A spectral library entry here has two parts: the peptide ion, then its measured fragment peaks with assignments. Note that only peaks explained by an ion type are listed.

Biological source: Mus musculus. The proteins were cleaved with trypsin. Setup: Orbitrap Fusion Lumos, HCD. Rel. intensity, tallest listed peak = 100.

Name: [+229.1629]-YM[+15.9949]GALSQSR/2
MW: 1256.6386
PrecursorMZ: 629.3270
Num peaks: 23
158.092 2 y1-NH3
175.119 4 y1
230.170 12 whole tag
245.124 3 y2-NH3
365.239 22 a1
390.210 1 y3
393.234 5 b1
460.215 2 y4-NH3
476.270 1 b2-CH4SO
533.293 1 b3-CH4SO
590.325 1 y5
597.328 100 p-CH4SO^2+
604.329 6 b4-CH4SO
668.328 3 b4
701.358 2 y7-NH3
717.414 6 b5-CH4SO
718.384 4 y7
781.411 2 b5
801.421 10 y8-CH4SO
804.445 4 b6-CH4SO
868.444 1 b6
932.503 2 b7-CH4SO
1019.532 1 b8-CH4SO
Reliability: 0.99

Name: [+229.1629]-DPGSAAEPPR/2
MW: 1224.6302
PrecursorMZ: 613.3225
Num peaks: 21
157.109 2 y1-H2O
175.119 14 y1
201.087 2 int. AE
230.170 18 whole tag
255.145 9 y2-NH3
272.172 3 y2
345.197 46 b1
351.213 3 y3-H2O
352.198 22 y3-NH3
369.225 51 y3
513.230 4 int. PGSAAE
586.303 5 b4
629.345 4 a5
657.341 11 b5
727.374 4 y7
728.378 21 b6
784.398 3 y8
829.426 10 a7
857.420 37 b7
863.439 5 y9-H2O
881.447 100 y9
Reliability: 0.99

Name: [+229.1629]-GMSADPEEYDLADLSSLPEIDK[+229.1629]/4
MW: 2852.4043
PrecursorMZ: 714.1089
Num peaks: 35
136.076 15 imm(Y)
183.113 2 int. LS-H2O
199.108 10 int. PE-CO
201.123 8 int. LS
227.103 18 int. PE
229.118 5 int. DL
230.170 11 whole tag
279.098 4 int. YD
300.155 6 int. DLA
356.145 9 int. PEE
376.276 33 y1
415.183 3 int. DLAD
415.745 10 y5^2+
418.233 4 b2
491.303 24 y2
505.265 6 b3
548.307 3 a4
576.302 9 b4
604.387 23 y3
634.236 9 int. PEEYD
673.318 2 b5-H2O
691.328 100 b5
733.430 13 y4
830.482 57 y5
889.427 3 a7
917.424 19 b7
943.566 2 y6
1018.471 2 a8
1030.597 3 y7
1046.466 18 b8
1117.630 3 y8
1209.530 2 b9
1210.531 2 b9 isotope
1306.546 2 b10-H2O
1324.556 12 b10
Reliability: 0.99